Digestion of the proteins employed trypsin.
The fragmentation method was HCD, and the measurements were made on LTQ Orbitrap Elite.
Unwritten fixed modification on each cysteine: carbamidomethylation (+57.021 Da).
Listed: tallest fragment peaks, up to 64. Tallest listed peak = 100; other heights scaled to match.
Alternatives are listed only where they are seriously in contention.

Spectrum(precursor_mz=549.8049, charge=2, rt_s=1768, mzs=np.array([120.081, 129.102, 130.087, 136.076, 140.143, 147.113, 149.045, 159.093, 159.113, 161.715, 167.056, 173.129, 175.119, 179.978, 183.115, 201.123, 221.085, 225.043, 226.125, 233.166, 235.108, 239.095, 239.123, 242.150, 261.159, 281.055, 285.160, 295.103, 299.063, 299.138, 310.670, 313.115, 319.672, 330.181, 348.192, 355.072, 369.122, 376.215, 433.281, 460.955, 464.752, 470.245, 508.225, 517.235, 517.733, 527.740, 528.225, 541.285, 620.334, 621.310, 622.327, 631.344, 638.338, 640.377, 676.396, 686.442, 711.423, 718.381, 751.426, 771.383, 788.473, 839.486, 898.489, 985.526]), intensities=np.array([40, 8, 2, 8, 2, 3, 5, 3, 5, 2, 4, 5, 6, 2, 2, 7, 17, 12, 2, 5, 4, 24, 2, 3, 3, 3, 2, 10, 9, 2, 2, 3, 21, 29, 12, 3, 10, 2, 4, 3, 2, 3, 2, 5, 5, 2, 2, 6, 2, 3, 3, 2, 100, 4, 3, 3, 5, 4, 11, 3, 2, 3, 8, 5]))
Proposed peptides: {"LSFLPAGHTR": 0.99}
Modifications: none; Chemical formula: C50H79N15O13; Precursor mass error: -2.7 ppm; Matched intensity: 58%; Cleavages seen: 7 of 9; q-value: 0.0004; Neutral mass: 1097.595 Da
Interpreted peaks: Imm-F at 120.081, a2 at 173.129, y1 at 175.119, b2-18 at 183.115, b2 at 201.123, int. FL-28 at 233.166, int. SF at 235.108, int. FL at 261.159, y6-18^2 at 310.670, y6^2 at 319.672, b3-18 at 330.181, b3 at 348.192, y7^2 at 376.215, y4 at 470.245, y5 at 541.285, y6-17 at 621.310, y6 at 638.338, y7 at 751.426, y8 at 898.489, y9 at 985.526